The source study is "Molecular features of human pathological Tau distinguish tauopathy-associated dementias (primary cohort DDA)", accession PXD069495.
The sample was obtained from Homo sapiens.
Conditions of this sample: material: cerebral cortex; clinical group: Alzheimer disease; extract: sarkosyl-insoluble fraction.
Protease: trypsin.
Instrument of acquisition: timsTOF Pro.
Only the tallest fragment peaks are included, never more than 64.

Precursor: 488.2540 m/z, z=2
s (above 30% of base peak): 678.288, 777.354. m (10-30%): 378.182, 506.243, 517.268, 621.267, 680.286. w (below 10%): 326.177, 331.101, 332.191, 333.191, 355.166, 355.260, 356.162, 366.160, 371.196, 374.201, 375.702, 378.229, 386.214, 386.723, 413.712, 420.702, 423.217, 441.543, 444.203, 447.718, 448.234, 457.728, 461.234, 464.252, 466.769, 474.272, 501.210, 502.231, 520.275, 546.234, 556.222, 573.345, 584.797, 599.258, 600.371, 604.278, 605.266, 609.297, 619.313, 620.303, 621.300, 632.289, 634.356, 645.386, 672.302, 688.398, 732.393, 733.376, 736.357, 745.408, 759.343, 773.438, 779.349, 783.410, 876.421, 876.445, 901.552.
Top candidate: VVVGDGAC[+71.0371]GK
Assignment confidence: almost certain, 99%
Not ruled out: none in contention
Modified residues: propionamide on C8
Formula: C40H70N12O14S
Calculated monoisotopic mass: 974.4855 Da
Precursor mass error: +8.1 ppm
Explained intensity: 51%
Cleavages seen: 6 of 9
Protein: Rho-related GTP-binding protein RhoB (RHOB, P62745)
Species: Homo sapiens
Precursor neutral mass: 974.493 Da
Order not fixed by the main ion series: G6-A7, C8-K10
Fragment ions: {"y(3)+ +C[+71.0371]GK": 378.18, "y(5)+ +GA": 506.24, "y(6)+ +D": 621.27, "y(7)+ +G": 678.29, "y(8)+ +V": 777.35, "y(9)+ +V": 876.42, "y(8)-H2O+": 759.34}